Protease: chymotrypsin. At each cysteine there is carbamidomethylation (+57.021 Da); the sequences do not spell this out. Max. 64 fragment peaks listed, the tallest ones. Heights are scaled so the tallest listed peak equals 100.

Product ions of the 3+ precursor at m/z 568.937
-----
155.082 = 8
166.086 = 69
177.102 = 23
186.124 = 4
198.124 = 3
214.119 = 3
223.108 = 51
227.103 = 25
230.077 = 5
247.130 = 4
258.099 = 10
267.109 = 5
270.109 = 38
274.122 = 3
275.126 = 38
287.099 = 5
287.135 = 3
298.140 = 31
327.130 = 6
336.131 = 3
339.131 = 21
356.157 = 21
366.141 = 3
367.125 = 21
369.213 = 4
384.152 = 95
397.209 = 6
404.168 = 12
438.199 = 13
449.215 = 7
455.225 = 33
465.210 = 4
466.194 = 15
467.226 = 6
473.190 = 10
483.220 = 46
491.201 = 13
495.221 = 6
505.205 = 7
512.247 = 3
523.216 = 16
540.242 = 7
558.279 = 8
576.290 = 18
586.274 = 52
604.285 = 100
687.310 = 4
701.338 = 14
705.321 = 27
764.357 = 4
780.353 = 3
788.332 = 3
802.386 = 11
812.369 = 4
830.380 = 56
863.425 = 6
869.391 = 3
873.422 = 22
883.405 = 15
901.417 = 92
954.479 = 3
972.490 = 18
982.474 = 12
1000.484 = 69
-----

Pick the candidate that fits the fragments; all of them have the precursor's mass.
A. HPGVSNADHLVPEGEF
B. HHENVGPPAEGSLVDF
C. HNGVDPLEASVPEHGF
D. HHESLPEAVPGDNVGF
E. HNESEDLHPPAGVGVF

Option D, HHESLPEAVPGDNVGF. b and y ions with a match: 1 for A, 3 for B, 4 for C, 11 for D and 1 for E.

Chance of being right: 0.99
Ion assignments: 155.082: internal PG; 166.086: y1; 186.124: internal NV-CO; 214.119: internal NV; 223.108: y2; 227.103: internal PE; 230.077: internal DN; 247.130: a2; 267.109: internal HE; 270.109: internal PGD; 275.126: b2; 287.099: internal GDN; 298.140: internal PEA; 384.152: internal PGDN; 397.209: internal PEAV; 404.168: b3; 467.226: internal HESL; 473.190: b4-H2O; 483.220: internal PGDNV; 491.201: b4; 540.242: internal PGDNVG; 576.290: a5; 586.274: b5-H2O; 604.285: b5; 687.310: y7-H2O; 701.338: b6; 705.321: y7; 802.386: a7; 812.369: b7-H2O; 830.380: b7; 873.422: a8; 883.405: b8-H2O; 901.417: b8; 972.490: a9; 982.474: b9-H2O; 1000.484: b9